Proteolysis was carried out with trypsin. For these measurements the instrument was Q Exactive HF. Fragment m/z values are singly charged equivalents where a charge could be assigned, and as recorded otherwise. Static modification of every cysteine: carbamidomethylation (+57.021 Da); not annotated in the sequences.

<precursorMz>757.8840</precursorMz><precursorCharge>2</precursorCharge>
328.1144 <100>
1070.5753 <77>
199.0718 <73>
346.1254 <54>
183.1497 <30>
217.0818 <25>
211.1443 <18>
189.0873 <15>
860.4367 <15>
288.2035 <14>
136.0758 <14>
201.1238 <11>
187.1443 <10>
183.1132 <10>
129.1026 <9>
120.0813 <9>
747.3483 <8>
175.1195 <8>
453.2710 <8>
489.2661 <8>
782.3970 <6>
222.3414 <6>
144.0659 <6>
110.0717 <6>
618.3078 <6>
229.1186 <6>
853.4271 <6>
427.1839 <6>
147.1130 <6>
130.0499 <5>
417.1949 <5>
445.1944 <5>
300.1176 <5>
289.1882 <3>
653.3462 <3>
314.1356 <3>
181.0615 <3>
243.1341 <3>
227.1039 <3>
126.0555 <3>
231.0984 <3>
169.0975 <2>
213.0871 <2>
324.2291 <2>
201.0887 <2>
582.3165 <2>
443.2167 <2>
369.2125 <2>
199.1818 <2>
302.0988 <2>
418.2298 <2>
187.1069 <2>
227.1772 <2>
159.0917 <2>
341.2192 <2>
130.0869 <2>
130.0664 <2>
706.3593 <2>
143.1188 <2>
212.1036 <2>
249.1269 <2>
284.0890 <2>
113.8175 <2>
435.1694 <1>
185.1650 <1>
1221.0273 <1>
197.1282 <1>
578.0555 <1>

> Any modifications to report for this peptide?
No, none to report.

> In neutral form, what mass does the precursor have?
Evaluating 2 × (m/z − 1.00728) gives 1513.753 Da.

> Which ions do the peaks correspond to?
y1 at 147.1130, y3 at 289.1882, y4 at 418.2298, y5 at 489.2661, y6 at 618.3078, y7 at 747.3483, y8 at 860.4367, y10 at 1070.5753, b2 at 217.0818, b3 at 346.1254, b4 at 445.1944, y1-H2O at 129.1026, y1-NH3 at 130.0869, y2-NH3 at 201.1238, b2-H2O at 199.0718, b3-H2O at 328.1144, b4-H2O at 427.1839, a2 at 189.0873, a4 at 417.1949, internal PI-CO at 183.1497, internal VP at 197.1282, internal IL-CO at 199.1818, internal EA at 201.0887, internal PI at 211.1443, internal TE-H2O at 213.0871, internal IL at 227.1772, internal EV at 229.1186, internal TE at 231.0984, internal LE at 243.1341, internal PIL at 324.2291, internal LEEA at 443.2167, internal PILE at 453.2710, internal PILEE at 582.3165, internal PILEEA at 653.3462

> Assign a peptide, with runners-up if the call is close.
DTEVPILEEAEAAK
Match confidence: very strong
Runners-up: nothing close

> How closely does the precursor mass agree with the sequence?
Against the calculated m/z of 757.8829, the error is +1.5 ppm.

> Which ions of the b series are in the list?
b2, b3 and b4.

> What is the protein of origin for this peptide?
Amidohydrolase-related domain-containing protein (SMACR_02181, A0A8S8ZTF0), residues 48 to 61.